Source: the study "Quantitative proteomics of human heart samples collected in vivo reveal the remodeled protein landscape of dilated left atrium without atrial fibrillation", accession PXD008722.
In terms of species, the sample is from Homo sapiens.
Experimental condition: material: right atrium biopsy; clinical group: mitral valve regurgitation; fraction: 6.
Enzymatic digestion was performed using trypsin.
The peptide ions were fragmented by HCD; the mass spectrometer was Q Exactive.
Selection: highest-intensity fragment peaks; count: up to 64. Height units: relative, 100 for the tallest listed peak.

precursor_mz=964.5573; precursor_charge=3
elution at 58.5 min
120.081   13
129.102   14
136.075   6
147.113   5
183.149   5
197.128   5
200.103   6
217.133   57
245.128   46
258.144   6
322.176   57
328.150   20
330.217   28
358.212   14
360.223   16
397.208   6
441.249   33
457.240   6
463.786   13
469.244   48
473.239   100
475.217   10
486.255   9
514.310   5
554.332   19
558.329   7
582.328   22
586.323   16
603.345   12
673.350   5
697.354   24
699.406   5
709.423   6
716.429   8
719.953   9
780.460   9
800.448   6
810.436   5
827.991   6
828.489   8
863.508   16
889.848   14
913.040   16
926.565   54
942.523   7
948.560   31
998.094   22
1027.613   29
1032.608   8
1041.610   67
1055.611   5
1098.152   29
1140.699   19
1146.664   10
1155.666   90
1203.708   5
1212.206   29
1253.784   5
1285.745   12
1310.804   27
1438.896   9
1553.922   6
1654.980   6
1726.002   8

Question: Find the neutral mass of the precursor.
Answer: M = (m/z − 1.00728) × 3 = 2890.650 Da.

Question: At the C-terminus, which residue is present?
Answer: Lysine [K].

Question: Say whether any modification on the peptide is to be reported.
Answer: Yes. Modification entry: cyclisation to pyroglutamate on the N-terminus.

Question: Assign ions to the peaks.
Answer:
y1	147.113
y4	360.223
y6	603.345
y7	716.429
y9	926.565
y9^2	463.786
y10	1027.613
y10^2	514.310
y11	1140.699
y12	1253.784
y13	1310.804
y14	1438.896
y14^2	719.953
y15	1553.922
y16	1654.980
y16^2	827.991
y17	1726.002
y17^2	863.508
y18^2	913.040
y19^2	948.560
y20^2	998.094
y21^2	1041.610
y22^2	1098.152
y23^2	1155.666
y24^2	1212.206
y25^2	1285.745
y26^3	889.848
b3	322.176
b4	469.244
b5	582.328
b6	697.354
b7	810.436
y1-H2O	129.102
y5-H2O	457.240
y6-NH3	586.323
y7-NH3	699.406
y21-H2O^2	1032.608
y23-H2O^2	1146.664
a2	197.128
a4	441.249
a5	554.332
PF-CO internal	217.133
PF internal	245.128
SVA internal	258.144
LPF internal	358.212
PFID internal	473.239
PFIDIS internal	673.350
imm F	120.081
y16^2 isotope	828.489

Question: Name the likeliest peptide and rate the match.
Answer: [-17.0265]-QLPFIDISVAVATDKGLLTPIIKDAAAK (0.99)